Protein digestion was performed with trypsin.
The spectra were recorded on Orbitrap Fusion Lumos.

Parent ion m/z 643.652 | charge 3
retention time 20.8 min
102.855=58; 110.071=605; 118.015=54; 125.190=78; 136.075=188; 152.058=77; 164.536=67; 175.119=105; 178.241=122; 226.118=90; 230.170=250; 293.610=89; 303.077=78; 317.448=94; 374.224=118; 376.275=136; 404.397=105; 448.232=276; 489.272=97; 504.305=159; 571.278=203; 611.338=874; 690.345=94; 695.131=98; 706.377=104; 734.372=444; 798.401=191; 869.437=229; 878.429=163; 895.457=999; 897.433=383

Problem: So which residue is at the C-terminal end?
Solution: Arginine [R].

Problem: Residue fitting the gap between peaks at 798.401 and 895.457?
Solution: The gap comes to 97.056. The residue that fits is proline (P), residue mass 97.053.

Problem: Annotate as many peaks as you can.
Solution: y1 +R at 175.119, y4 +HC[Carbamidomethyl]V at 571.278, y7 +GAV at 798.401, y8 +P at 895.457, y8++ at 448.232, b2 +[TMT6plex]-GS at 374.224, b5 +VC[Carbamidomethyl]T at 734.372, b6 +Y at 897.433, y8-NH3 at 878.429, a5 at 706.377, a6 at 869.437, int PGA at 226.118, Imm-H at 110.071, Imm-Y at 136.075, tag ion at 230.170

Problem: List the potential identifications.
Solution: [TMT6plex]-GSVC[Carbamidomethyl]TYHPGAVHC[Carbamidomethyl]VR 99%

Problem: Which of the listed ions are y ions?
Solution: y1, y4, y7 and y8.

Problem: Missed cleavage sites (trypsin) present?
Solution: Missed sites: 0.

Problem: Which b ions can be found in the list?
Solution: b2, b5 and b6.